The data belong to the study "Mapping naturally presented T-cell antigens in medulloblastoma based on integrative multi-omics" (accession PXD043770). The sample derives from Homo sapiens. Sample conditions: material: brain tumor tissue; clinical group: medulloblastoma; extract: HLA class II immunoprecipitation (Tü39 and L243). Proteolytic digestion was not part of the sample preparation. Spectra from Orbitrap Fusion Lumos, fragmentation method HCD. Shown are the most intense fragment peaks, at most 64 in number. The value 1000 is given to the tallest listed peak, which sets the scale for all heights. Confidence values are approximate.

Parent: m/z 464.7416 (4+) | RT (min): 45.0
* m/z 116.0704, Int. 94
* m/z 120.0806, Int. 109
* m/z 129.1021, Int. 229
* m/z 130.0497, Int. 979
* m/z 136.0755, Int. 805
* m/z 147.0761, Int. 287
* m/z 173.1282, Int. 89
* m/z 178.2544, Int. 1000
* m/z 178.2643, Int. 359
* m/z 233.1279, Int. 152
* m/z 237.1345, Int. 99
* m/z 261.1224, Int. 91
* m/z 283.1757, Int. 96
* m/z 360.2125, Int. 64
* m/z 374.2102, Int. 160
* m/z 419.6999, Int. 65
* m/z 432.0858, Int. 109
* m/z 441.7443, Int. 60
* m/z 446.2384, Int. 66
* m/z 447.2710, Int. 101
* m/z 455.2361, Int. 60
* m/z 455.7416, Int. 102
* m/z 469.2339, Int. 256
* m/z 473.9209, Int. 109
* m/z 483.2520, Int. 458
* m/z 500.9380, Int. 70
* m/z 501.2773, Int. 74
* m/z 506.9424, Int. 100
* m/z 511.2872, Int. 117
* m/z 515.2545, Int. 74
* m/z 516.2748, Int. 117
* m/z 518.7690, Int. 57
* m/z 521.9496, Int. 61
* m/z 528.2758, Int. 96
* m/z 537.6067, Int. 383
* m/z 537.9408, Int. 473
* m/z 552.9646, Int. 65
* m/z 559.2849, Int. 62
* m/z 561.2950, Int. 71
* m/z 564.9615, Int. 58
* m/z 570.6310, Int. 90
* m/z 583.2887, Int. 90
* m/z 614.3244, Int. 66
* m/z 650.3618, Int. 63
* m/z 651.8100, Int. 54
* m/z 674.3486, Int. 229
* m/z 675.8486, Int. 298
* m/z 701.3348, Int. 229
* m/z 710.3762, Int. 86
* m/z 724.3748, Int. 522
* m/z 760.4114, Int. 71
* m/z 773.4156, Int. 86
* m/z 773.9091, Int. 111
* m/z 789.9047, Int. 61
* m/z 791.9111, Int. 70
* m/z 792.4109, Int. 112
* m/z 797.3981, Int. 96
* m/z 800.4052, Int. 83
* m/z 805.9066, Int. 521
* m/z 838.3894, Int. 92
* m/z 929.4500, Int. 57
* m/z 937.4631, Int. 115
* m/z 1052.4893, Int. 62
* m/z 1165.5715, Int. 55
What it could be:
1. YPGKIDVHWTRAGEVQ	confident
Modified residues: none
Elemental formula: C84H126N24O24
Mass error: -0.2 ppm
Explained intensity: 44%
Backbone bonds with an ion: 8 of 15
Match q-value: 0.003
From protein: Zinc-alpha-2-glycoprotein (AZGP1, P25311)
Location: 231-246
Precursor neutral mass: 1854.937 Da
Order not shown by the fragments: G3-K4, I5-D6, W9-E14
Fragment matches: 130.0497 (y1-NH3) | 136.0755 (imm Y) | 147.0761 (y1) | 233.1279 (a2) | 261.1224 (b2) | 283.1757 (int PGK) | 446.2384 (b4) | 455.7416 (b8(2+)) | 511.2872 (int PGKID) | 537.6067 (b14(3+)) | 537.9408 (b14(3+) M+1) | 564.9615 (y15(3+)) | 570.6310 (b15(3+)) | 583.2887 (y10-NH3(2+)) | 674.3486 (b6) | 773.4156 (b7) | 789.9047 (y14-NH3(2+)) | 797.3981 (b14-NH3(2+)) | 805.9066 (b14(2+)) | 929.4500 (y8-NH3) | 1165.5715 (y10-NH3)